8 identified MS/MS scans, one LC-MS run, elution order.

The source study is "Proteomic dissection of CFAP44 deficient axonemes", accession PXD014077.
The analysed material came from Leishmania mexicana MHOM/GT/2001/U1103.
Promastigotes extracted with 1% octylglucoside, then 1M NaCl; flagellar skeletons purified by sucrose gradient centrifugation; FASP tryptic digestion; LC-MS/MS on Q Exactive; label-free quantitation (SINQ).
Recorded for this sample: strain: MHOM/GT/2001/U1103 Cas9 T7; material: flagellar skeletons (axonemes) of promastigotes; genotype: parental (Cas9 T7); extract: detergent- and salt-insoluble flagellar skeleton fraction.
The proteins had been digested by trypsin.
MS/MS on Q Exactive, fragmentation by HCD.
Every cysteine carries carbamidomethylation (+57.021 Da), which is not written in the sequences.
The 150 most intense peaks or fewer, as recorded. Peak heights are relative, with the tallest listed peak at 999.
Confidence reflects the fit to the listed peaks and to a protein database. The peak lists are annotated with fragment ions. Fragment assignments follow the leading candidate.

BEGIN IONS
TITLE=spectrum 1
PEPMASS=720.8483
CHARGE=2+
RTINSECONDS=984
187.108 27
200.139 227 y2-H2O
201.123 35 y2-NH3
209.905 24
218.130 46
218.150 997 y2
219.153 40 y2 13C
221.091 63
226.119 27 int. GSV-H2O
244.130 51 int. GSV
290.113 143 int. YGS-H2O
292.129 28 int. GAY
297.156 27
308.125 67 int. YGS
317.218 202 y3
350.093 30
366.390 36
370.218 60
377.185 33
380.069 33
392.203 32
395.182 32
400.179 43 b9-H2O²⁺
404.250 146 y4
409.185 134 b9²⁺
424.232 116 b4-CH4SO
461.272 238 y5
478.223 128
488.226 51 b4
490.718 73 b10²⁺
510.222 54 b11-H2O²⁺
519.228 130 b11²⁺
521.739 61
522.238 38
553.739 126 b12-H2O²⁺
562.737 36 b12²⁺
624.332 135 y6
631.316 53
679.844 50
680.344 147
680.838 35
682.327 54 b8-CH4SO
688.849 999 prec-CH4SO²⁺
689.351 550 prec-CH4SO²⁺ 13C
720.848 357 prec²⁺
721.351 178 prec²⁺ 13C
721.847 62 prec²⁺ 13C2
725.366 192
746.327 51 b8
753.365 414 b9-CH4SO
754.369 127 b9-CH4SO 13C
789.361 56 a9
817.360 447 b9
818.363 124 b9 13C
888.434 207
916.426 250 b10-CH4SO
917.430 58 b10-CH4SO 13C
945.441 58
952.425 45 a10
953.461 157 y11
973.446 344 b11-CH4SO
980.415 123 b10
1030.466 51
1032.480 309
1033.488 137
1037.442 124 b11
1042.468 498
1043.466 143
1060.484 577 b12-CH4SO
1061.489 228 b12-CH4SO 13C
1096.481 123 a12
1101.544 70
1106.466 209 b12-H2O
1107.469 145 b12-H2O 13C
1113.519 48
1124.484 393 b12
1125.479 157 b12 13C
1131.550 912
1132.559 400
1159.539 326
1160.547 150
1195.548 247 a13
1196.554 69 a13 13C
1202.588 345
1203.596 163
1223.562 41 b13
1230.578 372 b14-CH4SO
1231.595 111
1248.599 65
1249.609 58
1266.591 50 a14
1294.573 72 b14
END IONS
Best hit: SPM[Oxidation]RGGSGAYGSVAK, probability 0.99
Elemental formula: C59H97N19O21S
Residues the ladder does not order: S1-R4, G5-G8

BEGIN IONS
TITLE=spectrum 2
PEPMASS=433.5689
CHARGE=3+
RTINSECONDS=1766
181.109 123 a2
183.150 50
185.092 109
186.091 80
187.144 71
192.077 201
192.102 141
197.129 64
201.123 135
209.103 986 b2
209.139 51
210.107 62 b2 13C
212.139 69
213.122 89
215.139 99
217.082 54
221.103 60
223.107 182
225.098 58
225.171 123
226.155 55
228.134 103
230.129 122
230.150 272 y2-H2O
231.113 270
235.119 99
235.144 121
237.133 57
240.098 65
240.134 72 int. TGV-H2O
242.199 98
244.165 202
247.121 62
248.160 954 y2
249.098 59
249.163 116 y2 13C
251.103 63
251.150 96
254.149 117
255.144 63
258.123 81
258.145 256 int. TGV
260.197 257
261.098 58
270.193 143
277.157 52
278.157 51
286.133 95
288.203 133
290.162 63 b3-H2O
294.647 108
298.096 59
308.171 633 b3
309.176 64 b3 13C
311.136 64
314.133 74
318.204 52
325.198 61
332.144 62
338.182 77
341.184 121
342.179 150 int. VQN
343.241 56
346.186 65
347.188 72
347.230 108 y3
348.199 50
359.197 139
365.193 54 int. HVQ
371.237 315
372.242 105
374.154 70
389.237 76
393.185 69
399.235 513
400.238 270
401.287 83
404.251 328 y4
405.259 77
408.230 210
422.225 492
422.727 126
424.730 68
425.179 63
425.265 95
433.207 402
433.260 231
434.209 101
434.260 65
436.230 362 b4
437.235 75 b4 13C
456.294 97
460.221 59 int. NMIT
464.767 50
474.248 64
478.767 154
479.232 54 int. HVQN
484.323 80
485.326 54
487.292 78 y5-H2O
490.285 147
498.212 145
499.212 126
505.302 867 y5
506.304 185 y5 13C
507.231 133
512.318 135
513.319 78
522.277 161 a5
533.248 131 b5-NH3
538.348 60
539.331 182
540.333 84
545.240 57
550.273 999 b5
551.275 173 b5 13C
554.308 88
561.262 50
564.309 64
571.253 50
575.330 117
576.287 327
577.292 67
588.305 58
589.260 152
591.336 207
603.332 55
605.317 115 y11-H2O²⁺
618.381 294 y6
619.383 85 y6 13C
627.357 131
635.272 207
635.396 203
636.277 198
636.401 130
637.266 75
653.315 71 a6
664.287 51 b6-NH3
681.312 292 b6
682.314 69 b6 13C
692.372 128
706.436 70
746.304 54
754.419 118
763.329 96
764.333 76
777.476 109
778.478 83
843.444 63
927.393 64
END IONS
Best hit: AHVQNMITGVTK, probability 0.99
Elemental formula: C55H95N17O17S
Residues the ladder does not order: A1-H2, T11-K12

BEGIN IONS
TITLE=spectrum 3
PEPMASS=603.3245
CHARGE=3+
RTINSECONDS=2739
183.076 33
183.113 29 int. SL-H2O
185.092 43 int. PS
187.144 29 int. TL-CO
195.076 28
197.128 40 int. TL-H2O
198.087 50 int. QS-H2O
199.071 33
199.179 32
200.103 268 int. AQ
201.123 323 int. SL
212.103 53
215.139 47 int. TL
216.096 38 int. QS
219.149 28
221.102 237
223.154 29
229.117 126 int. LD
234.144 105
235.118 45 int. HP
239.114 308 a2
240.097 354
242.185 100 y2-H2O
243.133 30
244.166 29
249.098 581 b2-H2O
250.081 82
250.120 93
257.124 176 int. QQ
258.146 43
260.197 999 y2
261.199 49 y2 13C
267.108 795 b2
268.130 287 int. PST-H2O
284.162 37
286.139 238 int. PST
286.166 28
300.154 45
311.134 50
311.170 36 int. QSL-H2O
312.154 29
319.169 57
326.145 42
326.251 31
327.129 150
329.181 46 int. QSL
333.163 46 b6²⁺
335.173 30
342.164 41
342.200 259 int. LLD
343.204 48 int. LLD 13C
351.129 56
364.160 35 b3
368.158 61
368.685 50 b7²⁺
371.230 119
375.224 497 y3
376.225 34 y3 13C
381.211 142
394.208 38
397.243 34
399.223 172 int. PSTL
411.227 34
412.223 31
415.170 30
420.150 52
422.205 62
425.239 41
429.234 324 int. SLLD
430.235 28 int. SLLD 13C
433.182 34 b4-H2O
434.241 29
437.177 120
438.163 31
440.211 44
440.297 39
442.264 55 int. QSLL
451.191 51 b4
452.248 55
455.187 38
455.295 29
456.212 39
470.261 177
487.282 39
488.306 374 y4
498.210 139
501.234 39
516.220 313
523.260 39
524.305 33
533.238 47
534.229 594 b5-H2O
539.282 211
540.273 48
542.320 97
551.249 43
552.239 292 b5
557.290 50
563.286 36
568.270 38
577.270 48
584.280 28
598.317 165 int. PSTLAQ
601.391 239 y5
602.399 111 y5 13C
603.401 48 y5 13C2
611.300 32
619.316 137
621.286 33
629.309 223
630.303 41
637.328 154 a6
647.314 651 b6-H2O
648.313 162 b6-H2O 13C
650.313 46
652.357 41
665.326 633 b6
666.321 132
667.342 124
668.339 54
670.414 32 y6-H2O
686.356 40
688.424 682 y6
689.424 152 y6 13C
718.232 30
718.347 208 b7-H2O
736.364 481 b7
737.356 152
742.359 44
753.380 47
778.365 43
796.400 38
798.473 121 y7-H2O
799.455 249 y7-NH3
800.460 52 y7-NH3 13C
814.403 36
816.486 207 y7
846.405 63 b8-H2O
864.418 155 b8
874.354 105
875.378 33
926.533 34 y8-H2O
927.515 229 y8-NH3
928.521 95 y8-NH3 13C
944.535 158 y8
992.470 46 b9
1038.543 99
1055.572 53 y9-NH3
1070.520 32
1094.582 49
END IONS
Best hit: EHPSTLAQQQSLLDIK, probability 0.99
Elemental formula: C78H130N22O27
Residues the ladder does not order: E1-H2, I15-K16
Likely also present: LGEIGSDYVHCTWDR/3 at m/z 603.28, with 300.154 is b3; 470.261 is b5; 557.290 is b6; 577.270 is y4

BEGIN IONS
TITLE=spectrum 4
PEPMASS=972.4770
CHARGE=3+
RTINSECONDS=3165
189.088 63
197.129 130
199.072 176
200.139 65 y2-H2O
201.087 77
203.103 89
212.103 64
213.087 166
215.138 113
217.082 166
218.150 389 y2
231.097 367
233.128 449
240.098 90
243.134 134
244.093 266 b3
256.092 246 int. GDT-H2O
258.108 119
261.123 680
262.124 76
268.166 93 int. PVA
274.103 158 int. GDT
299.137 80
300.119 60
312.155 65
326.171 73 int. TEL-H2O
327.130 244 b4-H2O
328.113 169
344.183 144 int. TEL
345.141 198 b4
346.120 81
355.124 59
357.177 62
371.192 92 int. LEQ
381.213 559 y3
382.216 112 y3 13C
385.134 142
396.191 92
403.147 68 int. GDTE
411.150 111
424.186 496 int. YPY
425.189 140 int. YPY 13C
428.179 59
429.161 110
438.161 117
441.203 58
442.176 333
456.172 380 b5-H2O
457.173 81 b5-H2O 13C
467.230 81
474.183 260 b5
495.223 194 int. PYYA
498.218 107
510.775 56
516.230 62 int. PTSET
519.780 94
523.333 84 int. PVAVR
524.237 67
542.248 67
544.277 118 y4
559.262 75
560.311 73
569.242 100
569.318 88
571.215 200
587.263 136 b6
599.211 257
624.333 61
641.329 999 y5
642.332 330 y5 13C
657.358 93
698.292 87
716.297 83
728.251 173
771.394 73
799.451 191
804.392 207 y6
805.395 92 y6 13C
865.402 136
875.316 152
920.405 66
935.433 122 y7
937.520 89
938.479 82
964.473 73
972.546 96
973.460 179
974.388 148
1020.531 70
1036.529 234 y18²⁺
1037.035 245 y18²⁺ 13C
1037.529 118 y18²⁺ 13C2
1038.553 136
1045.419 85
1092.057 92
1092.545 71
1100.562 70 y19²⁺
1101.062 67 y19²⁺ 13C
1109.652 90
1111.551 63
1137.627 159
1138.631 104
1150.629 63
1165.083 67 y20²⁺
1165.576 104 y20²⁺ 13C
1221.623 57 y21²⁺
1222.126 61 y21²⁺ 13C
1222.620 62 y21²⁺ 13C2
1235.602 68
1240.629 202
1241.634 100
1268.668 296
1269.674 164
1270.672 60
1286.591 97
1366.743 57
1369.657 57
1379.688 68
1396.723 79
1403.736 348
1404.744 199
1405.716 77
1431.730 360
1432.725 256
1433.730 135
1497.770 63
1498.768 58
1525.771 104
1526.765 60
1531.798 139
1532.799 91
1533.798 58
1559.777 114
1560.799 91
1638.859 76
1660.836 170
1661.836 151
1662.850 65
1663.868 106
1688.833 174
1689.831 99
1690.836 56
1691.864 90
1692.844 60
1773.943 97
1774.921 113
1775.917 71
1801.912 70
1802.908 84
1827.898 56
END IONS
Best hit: AGDTELEQPVAVRPTSETVMYPYYAK, probability 0.99
Elemental formula: C130H199N31O43S
Residues the ladder does not order: A1-D3, P9-V19, A25-K26

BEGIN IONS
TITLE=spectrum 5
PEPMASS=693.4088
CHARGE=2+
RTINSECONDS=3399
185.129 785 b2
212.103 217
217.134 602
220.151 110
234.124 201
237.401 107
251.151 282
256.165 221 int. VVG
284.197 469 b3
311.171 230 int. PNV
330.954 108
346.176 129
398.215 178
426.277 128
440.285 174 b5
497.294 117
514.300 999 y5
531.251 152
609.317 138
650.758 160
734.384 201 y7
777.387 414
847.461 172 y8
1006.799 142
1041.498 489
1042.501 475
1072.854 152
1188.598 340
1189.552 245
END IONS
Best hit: AIVVGVIGYPNVGK, probability 0.90
Elemental formula: C65H108N16O17
Residues the ladder does not order: A1-I2, V4-G5, G8-Y9, P10-K14

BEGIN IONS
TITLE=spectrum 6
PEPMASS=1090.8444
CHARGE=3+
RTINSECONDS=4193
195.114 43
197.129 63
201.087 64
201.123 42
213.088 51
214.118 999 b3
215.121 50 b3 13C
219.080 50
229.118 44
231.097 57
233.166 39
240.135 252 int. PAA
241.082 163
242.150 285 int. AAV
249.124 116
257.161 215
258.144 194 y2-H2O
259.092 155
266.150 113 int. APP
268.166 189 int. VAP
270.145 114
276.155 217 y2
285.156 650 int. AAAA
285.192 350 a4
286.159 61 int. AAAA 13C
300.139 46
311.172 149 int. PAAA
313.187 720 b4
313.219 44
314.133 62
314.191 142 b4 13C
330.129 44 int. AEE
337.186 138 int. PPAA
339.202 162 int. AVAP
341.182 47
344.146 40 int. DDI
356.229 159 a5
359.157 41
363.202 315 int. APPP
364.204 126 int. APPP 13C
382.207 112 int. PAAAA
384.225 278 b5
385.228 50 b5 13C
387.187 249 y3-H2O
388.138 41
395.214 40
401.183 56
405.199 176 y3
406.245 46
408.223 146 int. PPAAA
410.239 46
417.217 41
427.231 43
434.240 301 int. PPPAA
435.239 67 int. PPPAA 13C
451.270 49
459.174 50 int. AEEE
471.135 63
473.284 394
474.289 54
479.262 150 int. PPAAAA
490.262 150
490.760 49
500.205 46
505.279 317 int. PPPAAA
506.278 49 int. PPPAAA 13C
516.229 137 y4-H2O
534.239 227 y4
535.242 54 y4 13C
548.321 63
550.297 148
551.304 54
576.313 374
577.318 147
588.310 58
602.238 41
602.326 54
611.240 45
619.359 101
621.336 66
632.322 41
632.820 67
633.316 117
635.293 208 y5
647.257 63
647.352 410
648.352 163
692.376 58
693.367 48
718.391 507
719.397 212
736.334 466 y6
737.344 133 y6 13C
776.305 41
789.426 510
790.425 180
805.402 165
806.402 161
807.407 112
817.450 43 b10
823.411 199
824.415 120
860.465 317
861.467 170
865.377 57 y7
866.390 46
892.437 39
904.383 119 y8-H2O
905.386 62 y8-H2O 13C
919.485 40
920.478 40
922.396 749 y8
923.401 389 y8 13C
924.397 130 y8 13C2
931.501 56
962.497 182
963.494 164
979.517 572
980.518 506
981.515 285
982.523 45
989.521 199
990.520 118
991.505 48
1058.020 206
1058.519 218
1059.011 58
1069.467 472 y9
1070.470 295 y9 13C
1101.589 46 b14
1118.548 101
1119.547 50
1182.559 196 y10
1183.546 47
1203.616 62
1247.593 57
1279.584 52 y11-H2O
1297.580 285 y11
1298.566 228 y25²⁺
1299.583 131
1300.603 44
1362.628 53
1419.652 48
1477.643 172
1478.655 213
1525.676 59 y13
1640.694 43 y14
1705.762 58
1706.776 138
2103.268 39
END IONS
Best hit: AAAVAPPPAAAAAAAAEEEDDIDLFGETTEEEK, probability 0.99
Elemental formula: C140H216N34O56
Residues the ladder does not order: A15-E19, D21-I22, E32-K33

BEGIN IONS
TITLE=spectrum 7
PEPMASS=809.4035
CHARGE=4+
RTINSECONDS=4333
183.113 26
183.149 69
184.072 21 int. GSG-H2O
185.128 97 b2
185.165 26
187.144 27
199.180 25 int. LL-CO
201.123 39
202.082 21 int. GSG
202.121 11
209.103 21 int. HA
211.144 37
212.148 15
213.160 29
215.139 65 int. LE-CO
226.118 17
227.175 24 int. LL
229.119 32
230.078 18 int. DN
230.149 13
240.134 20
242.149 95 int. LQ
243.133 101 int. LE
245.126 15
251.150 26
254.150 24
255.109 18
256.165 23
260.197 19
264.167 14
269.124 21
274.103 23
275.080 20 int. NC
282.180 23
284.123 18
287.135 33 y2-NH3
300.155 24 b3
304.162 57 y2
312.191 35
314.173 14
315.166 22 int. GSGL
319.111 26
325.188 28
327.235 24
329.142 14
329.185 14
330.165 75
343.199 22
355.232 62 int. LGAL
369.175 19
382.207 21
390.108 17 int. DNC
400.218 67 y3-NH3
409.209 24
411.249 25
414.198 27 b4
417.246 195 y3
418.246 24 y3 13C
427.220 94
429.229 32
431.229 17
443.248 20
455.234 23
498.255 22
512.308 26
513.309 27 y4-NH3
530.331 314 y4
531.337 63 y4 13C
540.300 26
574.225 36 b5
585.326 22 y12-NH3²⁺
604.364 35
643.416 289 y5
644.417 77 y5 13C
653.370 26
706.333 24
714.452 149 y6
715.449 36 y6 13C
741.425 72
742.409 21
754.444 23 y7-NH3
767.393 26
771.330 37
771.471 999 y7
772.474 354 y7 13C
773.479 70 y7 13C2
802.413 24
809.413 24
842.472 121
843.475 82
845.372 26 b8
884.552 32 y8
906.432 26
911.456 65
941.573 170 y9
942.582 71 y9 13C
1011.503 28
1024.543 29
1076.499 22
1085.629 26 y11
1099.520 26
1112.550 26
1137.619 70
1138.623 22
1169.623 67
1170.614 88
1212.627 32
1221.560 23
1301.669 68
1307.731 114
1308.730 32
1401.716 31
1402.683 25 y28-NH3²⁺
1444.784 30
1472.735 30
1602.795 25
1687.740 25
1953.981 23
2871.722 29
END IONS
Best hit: LADNCTGLQGFM[Oxidation]VFHAVGGGTGSGLGALLLER, probability 0.90
Elemental formula: C140H224N40O44S2
Residues the ladder does not order: L1-A2, T6-L8, Q9-T21, G22-S23, E31-R32

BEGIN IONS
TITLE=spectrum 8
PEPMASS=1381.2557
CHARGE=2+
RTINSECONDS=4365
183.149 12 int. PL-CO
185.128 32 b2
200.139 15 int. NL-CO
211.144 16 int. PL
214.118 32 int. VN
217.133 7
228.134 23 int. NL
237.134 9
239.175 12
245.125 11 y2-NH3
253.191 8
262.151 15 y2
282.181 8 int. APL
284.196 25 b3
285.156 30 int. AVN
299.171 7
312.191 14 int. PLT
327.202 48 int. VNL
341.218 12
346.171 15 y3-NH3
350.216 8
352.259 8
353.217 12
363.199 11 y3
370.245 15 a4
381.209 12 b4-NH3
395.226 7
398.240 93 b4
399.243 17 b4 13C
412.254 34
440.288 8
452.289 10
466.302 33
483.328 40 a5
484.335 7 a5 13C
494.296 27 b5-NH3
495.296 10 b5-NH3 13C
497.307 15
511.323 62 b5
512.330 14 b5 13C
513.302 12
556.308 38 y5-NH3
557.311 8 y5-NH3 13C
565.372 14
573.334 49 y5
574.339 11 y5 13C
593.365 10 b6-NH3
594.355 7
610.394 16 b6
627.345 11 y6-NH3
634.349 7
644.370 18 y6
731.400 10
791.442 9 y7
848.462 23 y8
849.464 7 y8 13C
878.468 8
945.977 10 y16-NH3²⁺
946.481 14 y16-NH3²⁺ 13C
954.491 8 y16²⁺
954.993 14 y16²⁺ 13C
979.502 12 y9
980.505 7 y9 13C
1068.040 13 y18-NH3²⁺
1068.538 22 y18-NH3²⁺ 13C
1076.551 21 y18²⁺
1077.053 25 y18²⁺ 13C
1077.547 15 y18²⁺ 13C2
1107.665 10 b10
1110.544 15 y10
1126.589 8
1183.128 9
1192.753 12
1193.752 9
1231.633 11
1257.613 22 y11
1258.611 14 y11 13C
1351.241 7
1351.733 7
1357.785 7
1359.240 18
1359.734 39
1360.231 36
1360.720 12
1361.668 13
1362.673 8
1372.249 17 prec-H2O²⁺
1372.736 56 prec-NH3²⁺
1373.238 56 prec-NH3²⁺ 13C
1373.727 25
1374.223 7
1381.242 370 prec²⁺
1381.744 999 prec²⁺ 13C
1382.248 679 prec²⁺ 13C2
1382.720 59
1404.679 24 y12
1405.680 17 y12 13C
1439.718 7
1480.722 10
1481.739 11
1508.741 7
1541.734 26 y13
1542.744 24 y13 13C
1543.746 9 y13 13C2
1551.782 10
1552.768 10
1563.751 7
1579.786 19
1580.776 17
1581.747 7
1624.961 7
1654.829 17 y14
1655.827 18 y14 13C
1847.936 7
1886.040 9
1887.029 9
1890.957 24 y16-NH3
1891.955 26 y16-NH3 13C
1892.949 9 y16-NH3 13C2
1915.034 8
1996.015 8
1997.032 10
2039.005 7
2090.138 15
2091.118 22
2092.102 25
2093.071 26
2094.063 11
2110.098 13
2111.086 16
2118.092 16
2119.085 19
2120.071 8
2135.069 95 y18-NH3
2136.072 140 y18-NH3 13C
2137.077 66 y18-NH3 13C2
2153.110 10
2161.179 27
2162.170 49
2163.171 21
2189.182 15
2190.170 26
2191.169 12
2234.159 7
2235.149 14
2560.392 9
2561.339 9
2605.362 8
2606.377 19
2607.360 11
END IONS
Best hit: LAVNLVPFPRLHFFMMGFAPLTSR, probability 0.90
Elemental formula: C132H201N33O28S2
Residues the ladder does not order: L1-A2, P7-F8, P9-R10, P20-L21, S23-R24